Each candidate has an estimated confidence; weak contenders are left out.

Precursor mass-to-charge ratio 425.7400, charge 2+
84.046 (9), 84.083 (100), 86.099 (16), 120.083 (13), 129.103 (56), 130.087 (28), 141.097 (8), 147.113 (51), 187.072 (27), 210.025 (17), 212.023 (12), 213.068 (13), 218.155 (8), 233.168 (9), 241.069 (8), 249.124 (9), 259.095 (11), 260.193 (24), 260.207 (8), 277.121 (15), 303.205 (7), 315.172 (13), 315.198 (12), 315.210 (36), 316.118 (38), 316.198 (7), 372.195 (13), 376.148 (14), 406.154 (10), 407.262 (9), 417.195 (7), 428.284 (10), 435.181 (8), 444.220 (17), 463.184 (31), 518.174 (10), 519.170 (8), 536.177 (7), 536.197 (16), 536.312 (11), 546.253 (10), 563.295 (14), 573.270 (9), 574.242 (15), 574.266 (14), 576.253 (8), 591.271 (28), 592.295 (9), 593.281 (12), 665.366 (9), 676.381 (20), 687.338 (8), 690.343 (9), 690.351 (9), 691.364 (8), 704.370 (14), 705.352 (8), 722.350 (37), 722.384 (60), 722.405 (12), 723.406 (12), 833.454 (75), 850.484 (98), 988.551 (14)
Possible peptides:
1) KGEEFIK [99%]
Mods: none | Calculated mass: 849.4596 Da | Error: +6.8 ppm | Bonds covered: 6 of 6 | Neutral mass: 849.465 Da
Ions assigned:
- imm E-H2O, 84.05
- imm K-NH3, 84.08
- imm L/I, 86.10
- imm F, 120.08
- y1-H2O, 129.10
- y1-NH3, 130.09
- y1, 147.11
- y2, 260.19
- b3, 315.17
- int. GEE, 316.12
- y3, 407.26
- b4, 444.22
- int. GEEF, 463.18
- y4, 536.31
- a5, 563.30
- b5-H2O, 573.27
- b5-NH3, 574.24
- b5, 591.27
- y5, 665.37
- a6, 676.38
- b6-NH3, 687.34
- b6, 704.37
- y6-NH3, 705.35
- y6, 722.38
- precursor, 850.48

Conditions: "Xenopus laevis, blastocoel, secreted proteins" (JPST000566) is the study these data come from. The sample was taken from Xenopus laevis. NanoLC-MS/MS with miniaturized spray columns on Orbitrap Fusion Lumos, TripleTOF 5600 or Q Exactive. Protein cleavage by trypsin.